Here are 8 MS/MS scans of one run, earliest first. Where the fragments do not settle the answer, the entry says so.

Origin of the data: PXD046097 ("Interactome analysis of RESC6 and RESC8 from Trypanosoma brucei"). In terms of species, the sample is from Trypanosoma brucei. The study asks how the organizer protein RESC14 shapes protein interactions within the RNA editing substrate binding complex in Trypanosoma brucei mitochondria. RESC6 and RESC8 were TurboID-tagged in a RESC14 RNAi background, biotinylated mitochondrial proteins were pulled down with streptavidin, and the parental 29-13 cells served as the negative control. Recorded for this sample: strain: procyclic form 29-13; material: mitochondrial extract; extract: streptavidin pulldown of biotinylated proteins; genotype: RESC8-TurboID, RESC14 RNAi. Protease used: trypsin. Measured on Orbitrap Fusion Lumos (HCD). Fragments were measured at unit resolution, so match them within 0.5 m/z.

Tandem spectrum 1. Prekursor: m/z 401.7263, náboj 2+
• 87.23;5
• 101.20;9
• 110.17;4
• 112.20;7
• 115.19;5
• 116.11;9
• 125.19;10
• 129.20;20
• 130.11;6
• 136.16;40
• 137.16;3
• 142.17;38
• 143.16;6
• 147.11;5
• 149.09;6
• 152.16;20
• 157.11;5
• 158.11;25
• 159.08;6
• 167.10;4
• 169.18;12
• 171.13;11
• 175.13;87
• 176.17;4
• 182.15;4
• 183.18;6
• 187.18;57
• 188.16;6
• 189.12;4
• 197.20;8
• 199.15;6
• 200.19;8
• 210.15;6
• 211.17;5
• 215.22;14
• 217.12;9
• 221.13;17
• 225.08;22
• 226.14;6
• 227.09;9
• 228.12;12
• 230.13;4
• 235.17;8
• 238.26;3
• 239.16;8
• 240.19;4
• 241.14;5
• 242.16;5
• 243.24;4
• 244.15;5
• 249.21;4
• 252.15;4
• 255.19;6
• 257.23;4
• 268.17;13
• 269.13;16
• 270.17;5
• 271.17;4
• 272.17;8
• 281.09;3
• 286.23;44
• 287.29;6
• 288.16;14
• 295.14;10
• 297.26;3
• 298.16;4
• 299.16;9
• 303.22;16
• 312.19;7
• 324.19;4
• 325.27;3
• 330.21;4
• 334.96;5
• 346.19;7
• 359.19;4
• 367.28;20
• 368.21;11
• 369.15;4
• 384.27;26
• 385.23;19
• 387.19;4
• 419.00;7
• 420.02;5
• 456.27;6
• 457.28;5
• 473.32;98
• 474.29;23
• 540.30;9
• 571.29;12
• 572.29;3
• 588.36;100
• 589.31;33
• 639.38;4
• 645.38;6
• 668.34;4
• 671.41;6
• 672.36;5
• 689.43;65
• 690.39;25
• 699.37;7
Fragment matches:
175.13	y1
303.22	y2
473.32	y4
588.36	y5
689.43	y6
215.22	b2
330.21	b3
157.11	y1-H2O
158.11	y1-NH3
384.27	y3-H2O
456.27	y4-NH3
571.29	y5-NH3
671.41	y6-H2O
197.20	b2-H2O
312.19	b3-H2O
187.18	a2
474.29	y4 iso1
572.29	y5-NH3 iso1
589.31	y5 iso1
690.39	y6 iso1
Sequence: LTDAVQR (0.98)
Molecular formula: C33H59N11O12; Intensity explained: 48%; Bonds covered: 5 of 6; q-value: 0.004; Organism: Trypanosoma brucei

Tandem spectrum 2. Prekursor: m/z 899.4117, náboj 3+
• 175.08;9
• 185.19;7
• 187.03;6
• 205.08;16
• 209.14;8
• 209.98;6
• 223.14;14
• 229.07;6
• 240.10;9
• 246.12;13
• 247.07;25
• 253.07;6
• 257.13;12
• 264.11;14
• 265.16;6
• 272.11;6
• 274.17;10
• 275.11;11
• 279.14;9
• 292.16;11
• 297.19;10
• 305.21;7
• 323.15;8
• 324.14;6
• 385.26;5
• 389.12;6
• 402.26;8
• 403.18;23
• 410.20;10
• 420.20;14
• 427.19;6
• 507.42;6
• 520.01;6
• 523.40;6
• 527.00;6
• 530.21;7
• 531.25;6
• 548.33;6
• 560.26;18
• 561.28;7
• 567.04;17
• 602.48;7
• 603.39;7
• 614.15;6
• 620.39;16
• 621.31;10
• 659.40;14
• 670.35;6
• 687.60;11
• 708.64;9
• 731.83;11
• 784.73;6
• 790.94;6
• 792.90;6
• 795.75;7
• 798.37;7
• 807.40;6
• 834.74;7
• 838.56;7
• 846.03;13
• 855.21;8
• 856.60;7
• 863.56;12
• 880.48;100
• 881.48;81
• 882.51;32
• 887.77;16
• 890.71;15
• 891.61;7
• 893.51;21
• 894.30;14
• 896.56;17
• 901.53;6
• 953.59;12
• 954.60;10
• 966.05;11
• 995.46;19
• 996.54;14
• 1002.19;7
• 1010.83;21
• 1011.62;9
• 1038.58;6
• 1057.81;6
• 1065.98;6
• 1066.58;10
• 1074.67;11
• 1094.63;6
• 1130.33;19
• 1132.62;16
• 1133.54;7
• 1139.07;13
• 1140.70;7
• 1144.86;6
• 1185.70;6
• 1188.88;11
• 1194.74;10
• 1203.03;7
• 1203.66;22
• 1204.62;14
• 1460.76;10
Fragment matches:
175.08	y1
523.40	y4
620.39	y5
880.48	y7
995.46	y8
1132.62	y9
567.04	y9(2+)
1203.66	y10
687.60	y12(2+)
1460.76	y13
846.03	y15(2+)
896.56	y16(2+)
953.59	y17(2+)
1010.83	y18(2+)
1074.67	y19(2+)
292.16	b2
420.20	b3
548.33	b4
1038.58	b18(2+)
274.17	b2-H2O
275.11	b2-NH3
402.26	b3-H2O
403.18	b3-NH3
530.21	b4-H2O
264.11	a2
893.51	parent-H2O(3+)
996.54	y8 iso1
1133.54	y9 iso1
1204.62	y10 iso1
Sequence: QYQQQNNTTESGIAHDPYPNAYR with an M+1 precursor (0.60); alternatively QYQQQN[+0.9840]NTTESGIAHDPYPNAYR (0.15); alternatively QYQQQNN[+0.9840]TTESGIAHDPYPNAYR (0.10)
Organism: Trypanosoma brucei

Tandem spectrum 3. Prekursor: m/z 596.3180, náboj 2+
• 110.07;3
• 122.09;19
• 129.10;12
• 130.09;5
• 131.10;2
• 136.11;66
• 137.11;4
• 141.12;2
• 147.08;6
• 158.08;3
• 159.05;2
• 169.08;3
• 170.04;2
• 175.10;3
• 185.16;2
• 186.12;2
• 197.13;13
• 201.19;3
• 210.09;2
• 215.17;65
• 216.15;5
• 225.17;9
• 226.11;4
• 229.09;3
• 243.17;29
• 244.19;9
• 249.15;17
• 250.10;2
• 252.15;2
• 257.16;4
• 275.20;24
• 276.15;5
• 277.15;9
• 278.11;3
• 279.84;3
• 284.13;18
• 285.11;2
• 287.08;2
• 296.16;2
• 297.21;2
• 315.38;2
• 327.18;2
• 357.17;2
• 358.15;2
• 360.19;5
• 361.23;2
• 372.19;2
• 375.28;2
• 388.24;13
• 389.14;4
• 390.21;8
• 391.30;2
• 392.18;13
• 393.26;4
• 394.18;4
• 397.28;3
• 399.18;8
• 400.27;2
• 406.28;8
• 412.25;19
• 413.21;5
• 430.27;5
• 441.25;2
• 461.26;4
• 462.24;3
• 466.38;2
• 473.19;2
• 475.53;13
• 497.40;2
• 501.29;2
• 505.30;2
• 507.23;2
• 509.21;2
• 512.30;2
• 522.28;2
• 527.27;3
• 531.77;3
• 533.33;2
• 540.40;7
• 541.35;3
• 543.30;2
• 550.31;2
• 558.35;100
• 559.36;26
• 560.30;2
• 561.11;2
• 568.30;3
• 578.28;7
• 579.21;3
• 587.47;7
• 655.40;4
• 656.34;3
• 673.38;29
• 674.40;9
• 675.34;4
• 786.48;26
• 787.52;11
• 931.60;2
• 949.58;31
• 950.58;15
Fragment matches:
147.08	y1
275.20	y2
390.21	y3
461.26	y4
558.35	y5
673.38	y6
786.48	y7
949.58	y8
475.53	y8(2+)
243.17	b2
406.28	b3
129.10	y1-H2O
540.40	y5-H2O
655.40	y6-H2O
931.60	y8-H2O
225.17	b2-H2O
388.24	b3-H2O
215.17	a2
136.11	imm(Y)
389.14	b3-H2O iso1
391.30	y3 iso1
559.36	y5 iso1
674.40	y6 iso1
787.52	y7 iso1
950.58	y8 iso1
Sequence: ELYLDPADKK (0.99)
Molecular formula: C54H86N12O18; Intensity explained: 63%; Bonds covered: 8 of 9; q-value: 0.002; Organism: Trypanosoma brucei

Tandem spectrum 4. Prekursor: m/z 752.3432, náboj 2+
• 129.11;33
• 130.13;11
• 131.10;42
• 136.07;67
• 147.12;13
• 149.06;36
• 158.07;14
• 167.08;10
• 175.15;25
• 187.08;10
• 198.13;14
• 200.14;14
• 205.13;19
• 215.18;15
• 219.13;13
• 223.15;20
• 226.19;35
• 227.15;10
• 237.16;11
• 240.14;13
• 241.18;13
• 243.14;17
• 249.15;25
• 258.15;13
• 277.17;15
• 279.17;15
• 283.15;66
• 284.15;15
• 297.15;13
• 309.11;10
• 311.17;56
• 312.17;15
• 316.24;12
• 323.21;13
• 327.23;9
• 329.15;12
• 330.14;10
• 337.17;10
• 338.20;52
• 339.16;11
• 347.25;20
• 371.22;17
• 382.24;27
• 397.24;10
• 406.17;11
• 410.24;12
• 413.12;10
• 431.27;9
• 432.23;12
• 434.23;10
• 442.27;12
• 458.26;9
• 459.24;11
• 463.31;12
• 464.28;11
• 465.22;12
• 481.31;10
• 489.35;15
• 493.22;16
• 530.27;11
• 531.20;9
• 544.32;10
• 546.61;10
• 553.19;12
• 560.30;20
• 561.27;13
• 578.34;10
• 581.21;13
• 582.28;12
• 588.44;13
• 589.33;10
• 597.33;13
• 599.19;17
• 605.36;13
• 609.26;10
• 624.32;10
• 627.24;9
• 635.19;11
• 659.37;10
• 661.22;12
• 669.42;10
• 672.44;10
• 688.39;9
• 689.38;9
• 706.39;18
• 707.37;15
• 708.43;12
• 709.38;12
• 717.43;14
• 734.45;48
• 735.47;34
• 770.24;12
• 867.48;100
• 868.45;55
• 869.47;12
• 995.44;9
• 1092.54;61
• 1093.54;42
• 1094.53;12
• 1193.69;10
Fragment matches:
175.15	y1
338.20	y2
582.28	y4
669.42	y5
770.24	y6
867.48	y7
434.23	y7(2+)
995.44	y8
1092.54	y9
1193.69	y10
597.33	y10(2+)
311.17	b2
734.45	b6
158.07	y1-NH3
283.15	a2
481.31	a4
868.45	y7 iso1
1093.54	y9 iso1
Sequence: YFTPQPTSEDYR (0.99)
Molecular formula: C68H94N16O23; Intensity explained: 33%; Bonds covered: 9 of 11; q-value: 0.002; Organism: Trypanosoma brucei

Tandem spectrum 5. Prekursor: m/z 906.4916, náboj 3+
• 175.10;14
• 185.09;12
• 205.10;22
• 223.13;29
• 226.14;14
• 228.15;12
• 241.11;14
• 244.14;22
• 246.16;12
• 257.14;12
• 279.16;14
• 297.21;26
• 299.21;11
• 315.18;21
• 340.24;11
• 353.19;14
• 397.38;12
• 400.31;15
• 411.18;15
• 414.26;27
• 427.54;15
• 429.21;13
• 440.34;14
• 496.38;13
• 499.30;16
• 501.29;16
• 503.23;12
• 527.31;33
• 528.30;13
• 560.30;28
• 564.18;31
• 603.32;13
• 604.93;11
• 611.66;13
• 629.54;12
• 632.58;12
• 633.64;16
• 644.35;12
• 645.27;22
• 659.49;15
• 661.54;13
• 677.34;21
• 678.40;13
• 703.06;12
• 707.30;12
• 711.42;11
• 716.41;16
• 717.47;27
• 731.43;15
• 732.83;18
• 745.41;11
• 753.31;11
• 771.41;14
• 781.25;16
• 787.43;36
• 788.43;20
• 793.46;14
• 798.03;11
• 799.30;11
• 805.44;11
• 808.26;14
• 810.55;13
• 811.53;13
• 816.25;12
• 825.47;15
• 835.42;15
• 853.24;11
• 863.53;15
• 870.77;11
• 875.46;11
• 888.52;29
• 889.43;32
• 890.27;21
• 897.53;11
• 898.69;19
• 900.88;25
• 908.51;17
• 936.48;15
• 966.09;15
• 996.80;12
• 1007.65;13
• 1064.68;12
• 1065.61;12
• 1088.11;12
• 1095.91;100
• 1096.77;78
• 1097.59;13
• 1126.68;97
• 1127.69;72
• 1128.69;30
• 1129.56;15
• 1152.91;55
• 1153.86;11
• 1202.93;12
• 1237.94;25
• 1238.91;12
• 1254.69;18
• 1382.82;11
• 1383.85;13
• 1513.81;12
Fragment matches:
175.10	y1
246.16	y2
400.31	y4
501.29	y5
645.27	y7
716.41	y8
787.43	y9
1126.68	y12
564.18	y12(2+)
1254.69	y13
1382.82	y14
1513.81	y15
863.53	y17(2+)
996.80	y19(2+)
1095.91	y21(2+)
244.14	b2
315.18	b3
414.26	b4
527.31	b5
496.38	b9(2+)
228.15	y2-H2O
226.14	b2-H2O
297.21	b3-H2O
528.30	b5 iso1
788.43	y9 iso1
1127.69	y12 iso1
Sequence: DKAVIPTHEVLMQKPELAAGSTPGAR with an M+1 precursor (0.90)
Molecular formula: C118H198N34O37S; Intensity explained: 36%; Bonds covered: 17 of 25; Organism: Trypanosoma brucei

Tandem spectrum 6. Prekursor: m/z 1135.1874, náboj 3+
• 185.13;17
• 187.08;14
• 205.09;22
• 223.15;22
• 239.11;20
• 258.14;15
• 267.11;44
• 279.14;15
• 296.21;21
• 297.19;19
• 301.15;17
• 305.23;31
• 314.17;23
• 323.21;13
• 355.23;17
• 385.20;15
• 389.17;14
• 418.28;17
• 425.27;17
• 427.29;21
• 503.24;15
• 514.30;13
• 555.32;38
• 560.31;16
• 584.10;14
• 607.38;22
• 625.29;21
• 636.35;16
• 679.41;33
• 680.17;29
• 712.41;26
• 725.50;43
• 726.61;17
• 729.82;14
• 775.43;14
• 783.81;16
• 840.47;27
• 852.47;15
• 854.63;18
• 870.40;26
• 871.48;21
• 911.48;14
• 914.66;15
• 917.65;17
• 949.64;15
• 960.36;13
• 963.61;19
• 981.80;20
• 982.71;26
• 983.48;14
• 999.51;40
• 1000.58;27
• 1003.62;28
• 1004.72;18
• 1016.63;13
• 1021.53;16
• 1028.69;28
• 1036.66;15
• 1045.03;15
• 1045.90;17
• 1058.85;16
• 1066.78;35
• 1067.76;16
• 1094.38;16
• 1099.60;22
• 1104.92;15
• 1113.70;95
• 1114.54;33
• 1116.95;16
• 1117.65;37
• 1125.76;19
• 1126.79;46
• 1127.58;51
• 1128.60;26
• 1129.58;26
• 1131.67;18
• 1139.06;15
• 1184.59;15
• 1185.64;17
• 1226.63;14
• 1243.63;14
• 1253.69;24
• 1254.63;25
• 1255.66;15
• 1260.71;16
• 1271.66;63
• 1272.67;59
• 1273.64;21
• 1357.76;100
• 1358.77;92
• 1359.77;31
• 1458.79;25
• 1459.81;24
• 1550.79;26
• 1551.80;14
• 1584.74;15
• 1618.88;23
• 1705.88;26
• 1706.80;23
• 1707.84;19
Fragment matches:
305.23	y3
418.28	y4
555.32	y5
725.50	y7
1003.62	y9
1131.67	y10
1260.71	y11
1357.76	y12
1458.79	y13
1618.88	y14
1705.88	y15
1066.78	y19(2+)
267.11	b2
425.27	b4
625.29	b6
712.41	b7
870.40	b9
999.51	b10
1127.58	b11
1184.59	b12
1271.66	b13
636.35	b13(2+)
1584.74	b16
852.47	b9-H2O
1254.63	b13-NH3
239.11	a2
1099.60	a11
607.38	b6-H2O or y16(3+)
679.41	y12(2+) or y18(3+)
840.47	y8 or b17-H2O(2+)
1243.63	y11-NH3 or a13
726.61	y7 iso1
1000.58	b10 iso1
1004.72	y9 iso1
1128.60	b11 iso1
1255.66	b13-NH3 iso1
1272.67	b13 iso1
1358.77	y12 iso1
1459.81	y13 iso1
1706.80	y15 iso1
Sequence: HESASLSSAEQGSPSELSC[+57.0215]TPEQYDGLHLASK with an M+1 precursor (0.90)
Molecular formula: C141H220N40O56S; Intensity explained: 50%; Bonds covered: 21 of 31; Organism: Trypanosoma brucei

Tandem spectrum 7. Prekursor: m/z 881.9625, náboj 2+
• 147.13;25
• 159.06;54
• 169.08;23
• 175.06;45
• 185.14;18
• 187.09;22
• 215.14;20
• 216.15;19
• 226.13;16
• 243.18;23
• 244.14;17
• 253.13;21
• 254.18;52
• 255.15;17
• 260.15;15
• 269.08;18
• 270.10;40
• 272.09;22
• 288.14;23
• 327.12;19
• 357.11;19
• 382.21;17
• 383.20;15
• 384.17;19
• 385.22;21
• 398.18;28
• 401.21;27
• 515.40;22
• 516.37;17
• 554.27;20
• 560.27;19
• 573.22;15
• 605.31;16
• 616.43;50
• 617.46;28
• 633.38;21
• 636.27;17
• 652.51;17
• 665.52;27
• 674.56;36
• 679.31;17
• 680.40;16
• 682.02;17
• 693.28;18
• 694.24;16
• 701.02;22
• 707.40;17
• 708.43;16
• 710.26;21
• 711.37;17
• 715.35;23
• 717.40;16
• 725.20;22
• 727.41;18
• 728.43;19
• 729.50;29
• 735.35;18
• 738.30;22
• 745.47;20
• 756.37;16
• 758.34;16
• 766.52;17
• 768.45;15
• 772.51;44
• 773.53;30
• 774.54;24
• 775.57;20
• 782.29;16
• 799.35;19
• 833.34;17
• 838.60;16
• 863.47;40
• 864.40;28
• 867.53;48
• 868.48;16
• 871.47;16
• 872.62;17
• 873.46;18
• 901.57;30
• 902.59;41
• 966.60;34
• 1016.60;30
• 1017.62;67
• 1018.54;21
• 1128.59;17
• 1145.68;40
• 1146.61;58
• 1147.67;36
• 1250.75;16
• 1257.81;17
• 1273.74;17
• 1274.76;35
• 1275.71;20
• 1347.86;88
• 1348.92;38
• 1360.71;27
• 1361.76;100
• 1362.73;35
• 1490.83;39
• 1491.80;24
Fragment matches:
175.06	y1
288.14	y2
401.21	y3
745.47	y7
1147.67	y11
187.09	b2
385.22	b4
1017.62	b10
1361.76	b14
727.41	y7-H2O
728.43	y7-NH3
1360.71	y13-NH3
169.08	b2-H2O
799.35	b8-H2O
159.06	a2
872.62	parent-H2O(2+)
1018.54	b10 iso1
1362.73	b14 iso1
Sequence: EGVVTETTISGTDAIIR with an M+1 precursor (0.55); alternatively TLKTGDEQSVERMLR (0.10); alternatively something unlisted (0.35)

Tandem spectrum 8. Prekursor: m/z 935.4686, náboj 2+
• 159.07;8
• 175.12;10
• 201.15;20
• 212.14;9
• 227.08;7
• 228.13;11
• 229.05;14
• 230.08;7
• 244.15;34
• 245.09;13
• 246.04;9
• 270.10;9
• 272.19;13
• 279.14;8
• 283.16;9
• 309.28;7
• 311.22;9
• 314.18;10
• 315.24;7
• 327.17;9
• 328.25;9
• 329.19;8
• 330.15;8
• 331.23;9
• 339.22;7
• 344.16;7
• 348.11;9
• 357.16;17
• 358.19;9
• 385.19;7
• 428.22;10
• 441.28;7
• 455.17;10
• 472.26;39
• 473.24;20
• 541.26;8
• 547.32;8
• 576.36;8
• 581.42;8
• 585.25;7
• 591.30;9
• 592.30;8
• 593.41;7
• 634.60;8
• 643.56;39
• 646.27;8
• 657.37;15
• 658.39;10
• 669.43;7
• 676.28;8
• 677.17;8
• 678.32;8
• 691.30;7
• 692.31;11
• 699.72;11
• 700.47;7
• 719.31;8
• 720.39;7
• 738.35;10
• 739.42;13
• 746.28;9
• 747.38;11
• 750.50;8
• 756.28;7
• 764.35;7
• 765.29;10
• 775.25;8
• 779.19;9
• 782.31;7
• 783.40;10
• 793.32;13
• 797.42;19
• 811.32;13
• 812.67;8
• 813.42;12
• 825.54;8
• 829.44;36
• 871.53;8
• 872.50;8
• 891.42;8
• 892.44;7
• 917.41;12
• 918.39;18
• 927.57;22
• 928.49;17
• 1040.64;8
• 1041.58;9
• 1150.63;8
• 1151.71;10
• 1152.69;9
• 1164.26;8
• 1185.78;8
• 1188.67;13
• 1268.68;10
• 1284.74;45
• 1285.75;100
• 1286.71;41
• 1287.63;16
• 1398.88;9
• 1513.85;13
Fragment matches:
175.12	y1
272.19	y2
547.32	y4
676.28	y5
813.42	y6
928.49	y7
1041.58	y8
1188.67	y9
1285.75	y10
643.56	y10(2+)
1398.88	y11
1513.85	y12
229.05	b2
357.16	b3
472.26	b4
585.25	b5
829.44	b7
1268.68	y10-NH3
339.22	b3-H2O
455.17	b4-NH3
1040.64	b9-NH3
201.15	a2
1286.71	y10 iso1
Sequence: DLQDLPFIN[+0.9840]HEQFPR (0.85); alternatively something unlisted (0.15)
Molecular formula: C85H124N22O26; Intensity explained: 37%; Bonds covered: 12 of 14; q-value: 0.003; Organism: Trypanosoma brucei